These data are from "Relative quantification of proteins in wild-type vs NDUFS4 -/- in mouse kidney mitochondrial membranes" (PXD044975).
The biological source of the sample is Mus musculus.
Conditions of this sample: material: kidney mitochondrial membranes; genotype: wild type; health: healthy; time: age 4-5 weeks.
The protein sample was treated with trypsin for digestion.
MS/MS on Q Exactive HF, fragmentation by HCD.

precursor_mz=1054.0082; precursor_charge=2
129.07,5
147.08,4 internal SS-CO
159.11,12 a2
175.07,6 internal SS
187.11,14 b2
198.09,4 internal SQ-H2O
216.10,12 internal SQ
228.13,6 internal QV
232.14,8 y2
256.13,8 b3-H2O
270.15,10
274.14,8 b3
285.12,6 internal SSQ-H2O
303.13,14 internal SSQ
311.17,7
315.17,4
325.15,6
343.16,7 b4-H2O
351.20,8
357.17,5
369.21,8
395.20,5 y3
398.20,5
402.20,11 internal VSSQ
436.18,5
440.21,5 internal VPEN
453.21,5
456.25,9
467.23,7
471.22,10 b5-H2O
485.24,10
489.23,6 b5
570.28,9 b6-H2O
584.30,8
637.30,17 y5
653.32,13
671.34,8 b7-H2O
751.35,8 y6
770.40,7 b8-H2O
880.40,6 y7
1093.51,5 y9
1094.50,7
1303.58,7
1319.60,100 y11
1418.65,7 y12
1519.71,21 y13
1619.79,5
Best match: SVSSQVTVPENVENQNYGR
Probability correct: 0.99
Modifications: none; Intensity explained: 71%; Cleavages seen: 12 of 18; Organism: Mus musculus; Measured neutral mass: 2106.002 Da; Specificity: one end was not made by the enzyme